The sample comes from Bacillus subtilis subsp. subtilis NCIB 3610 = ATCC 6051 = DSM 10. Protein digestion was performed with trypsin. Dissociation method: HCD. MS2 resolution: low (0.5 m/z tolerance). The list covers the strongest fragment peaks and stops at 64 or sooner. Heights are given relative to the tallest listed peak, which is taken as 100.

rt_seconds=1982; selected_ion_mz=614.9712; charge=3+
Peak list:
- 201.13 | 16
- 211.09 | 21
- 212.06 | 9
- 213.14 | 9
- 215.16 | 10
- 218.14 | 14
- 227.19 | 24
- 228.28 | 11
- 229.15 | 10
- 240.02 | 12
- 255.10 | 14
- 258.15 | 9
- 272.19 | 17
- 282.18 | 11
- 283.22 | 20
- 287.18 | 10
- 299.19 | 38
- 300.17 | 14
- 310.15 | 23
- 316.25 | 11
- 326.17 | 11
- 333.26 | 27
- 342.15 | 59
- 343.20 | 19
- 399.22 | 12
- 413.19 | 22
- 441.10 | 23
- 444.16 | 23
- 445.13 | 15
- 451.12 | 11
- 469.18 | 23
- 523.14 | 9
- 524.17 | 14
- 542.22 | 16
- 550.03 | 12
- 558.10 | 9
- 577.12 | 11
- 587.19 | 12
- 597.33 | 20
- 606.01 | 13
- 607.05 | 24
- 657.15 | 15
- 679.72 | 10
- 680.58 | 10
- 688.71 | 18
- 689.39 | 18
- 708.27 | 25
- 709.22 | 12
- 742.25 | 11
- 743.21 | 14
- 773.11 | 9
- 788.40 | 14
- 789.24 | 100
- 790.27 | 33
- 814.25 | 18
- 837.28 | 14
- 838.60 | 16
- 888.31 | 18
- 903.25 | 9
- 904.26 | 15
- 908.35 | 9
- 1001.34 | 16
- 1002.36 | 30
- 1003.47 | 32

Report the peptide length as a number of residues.
19 residues in total.

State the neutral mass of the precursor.
By the relation M = (m/z − 1.00728) × 3, M is 1841.892 Da.

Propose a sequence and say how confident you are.
NALPAPGGAADAETYTAPR
How sure: almost certain, 99%

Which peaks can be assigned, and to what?
y2 at 272.19; y4 at 444.16; y6 at 708.27; y7 at 837.28; y8 at 908.35; y14^2 at 688.71; y16^2 at 773.11; b3 at 299.19; y2-NH3 at 255.10; y3-NH3 at 326.17; y6 isotope at 709.22

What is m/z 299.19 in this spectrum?
The annotation at m/z 299.19 is b3, which stands for the first 3 residues (NAL), charge 1+.